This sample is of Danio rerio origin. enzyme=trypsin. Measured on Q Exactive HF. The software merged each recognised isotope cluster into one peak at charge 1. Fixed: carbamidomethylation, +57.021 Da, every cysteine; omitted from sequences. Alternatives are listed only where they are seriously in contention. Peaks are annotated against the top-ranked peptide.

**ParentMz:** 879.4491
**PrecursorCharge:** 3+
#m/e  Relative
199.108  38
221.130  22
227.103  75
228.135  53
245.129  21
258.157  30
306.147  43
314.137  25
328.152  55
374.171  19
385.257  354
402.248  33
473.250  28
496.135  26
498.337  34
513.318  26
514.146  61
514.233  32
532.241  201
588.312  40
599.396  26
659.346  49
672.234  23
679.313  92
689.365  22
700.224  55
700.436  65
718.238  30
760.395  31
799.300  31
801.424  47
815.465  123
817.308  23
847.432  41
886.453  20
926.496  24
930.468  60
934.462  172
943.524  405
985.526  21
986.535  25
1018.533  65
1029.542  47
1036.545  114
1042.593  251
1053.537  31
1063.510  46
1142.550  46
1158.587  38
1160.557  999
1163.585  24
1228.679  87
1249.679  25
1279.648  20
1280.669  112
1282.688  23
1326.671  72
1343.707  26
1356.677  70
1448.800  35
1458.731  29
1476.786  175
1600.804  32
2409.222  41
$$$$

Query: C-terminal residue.
Arginine, written R.

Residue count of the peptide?
25 residues.

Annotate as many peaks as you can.
199.108 [internal-PE-CO]; 227.103 [internal-PE]; 228.135 [b2]; 245.129 [internal-PF]; 314.137 [internal-PES]; 402.248 [y3]; 588.312 [y5]; 659.346 [y6]; 689.365 [b13++]; 760.395 [y7]; 847.432 [y8]; 886.453 [b17-H2O++]; 930.468 [b18-NH3++]; 934.462 [y9]; 1018.533 [b10-H2O]; 1036.545 [b10]; 1063.510 [y10]; 1142.550 [y11-H2O]; 1160.557 [y11]; 1280.669 [b12]; 1356.677 [y13]; 1448.800 [a14]; 1476.786 [b14]; 1600.804 [y15]; 2409.222 [y23]

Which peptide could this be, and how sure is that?
VQSDVVLHSAPFPVPESSTAADNLR 0.99

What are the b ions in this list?
b2, b10, b12, b13 and b14.